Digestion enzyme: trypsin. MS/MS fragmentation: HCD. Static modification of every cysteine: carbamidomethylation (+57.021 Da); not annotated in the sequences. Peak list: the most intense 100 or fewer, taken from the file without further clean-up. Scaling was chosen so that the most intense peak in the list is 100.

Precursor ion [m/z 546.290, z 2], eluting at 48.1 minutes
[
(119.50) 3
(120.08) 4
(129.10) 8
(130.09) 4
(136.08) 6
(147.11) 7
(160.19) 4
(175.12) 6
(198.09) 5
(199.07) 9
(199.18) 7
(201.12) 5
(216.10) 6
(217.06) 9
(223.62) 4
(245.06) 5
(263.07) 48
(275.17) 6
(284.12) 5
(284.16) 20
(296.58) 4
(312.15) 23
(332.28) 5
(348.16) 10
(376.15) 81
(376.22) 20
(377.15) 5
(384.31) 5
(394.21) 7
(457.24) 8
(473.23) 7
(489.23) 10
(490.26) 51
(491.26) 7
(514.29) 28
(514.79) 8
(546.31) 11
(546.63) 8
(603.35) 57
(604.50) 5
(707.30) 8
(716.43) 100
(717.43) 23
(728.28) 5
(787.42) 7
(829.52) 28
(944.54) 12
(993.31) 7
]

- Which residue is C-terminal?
  K = lysine.

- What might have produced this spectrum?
  M(+15.99)DILINTQK
Confidence: firm

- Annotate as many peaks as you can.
  147.11 y1, 275.17 y2, 376.22 y3, 490.26 y4, 603.35 y5, 716.43 y6, 829.52 y7, 944.54 y8, 263.07 b2, 376.15 b3, 489.23 b4, 129.10 y1-H2O, 130.09 y1-NH3, 473.23 y4-NH3, 199.07 b2-CH4SO, 245.06 b2-H2O, 312.15 b3-CH4SO, 348.16 a3, 514.29 precursor-CH4SO++, 198.09 NT-H2O internal, 216.10 NT internal, 457.24 INTQ internal, 377.15 b3 isotope, 491.26 y4 isotope, 514.79 precursor-CH4SO++ isotope, 717.43 y6 isotope

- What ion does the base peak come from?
  For m/z 716.43, the assignment is y6: the last 6 residues (LINTQK), charge 1+.

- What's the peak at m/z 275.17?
  mz=275.17; ion=y2; description=the last 2 residues (QK), charge 1+

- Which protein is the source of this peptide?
  Testis-expressed protein 35 (TEX35, Q5T0J7), residues 102 to 110.